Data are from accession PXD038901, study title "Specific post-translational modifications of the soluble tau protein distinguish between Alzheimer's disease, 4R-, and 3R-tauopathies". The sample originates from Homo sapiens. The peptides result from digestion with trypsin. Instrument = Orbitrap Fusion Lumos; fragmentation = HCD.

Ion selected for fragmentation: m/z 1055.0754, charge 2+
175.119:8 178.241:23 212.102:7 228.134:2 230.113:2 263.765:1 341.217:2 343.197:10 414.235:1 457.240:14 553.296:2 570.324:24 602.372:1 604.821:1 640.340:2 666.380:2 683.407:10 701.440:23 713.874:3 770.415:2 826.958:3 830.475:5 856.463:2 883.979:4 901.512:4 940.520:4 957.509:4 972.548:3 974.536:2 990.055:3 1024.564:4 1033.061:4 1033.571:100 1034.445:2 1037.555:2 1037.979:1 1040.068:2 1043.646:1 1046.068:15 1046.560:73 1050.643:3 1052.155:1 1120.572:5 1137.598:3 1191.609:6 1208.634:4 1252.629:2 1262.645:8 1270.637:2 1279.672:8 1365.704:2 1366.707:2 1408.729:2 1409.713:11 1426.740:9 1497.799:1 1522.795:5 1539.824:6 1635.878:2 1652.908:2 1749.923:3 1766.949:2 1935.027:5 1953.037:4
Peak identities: {"1046.560": "prec-NH3 2+", "570.324": "b5", "701.440": "y6", "1046.068": "prec-H2O 2+", "457.240": "b4", "1409.713": "y13-NH3", "683.407": "b6", "343.197": "b3", "1426.740": "y13", "1279.672": "y12", "1262.645": "y12-NH3", "175.119": "y1", "212.102": "b2-H2O", "1191.609": "y11-NH3", "1539.824": "y14", "830.475": "b7", "1120.572": "y10-NH3", "1935.027": "b18", "1522.795": "y14-NH3", "1208.634": "y11", "940.520": "y17 2+", "883.979": "y16 2+", "901.512": "b8", "957.509": "y9-NH3", "713.874": "y13 2+", "1749.923": "y16-NH3", "1137.598": "y10", "990.055": "y18 2+", "972.548": "b9", "826.958": "y15 2+", "666.380": "b6-NH3", "228.134": "IN internal", "856.463": "y8-NH3", "230.113": "b2", "770.415": "y14 2+", "640.340": "y12 2+", "1766.949": "y16", "974.536": "y9", "1635.878": "y15-NH3", "1652.908": "y15", "341.217": "INL internal", "553.296": "b5-NH3", "604.821": "y11 2+", "602.372": "y5"}
Best candidate: (carb)-SVINLLFAAYTGDVSALRR
Confidence: moderate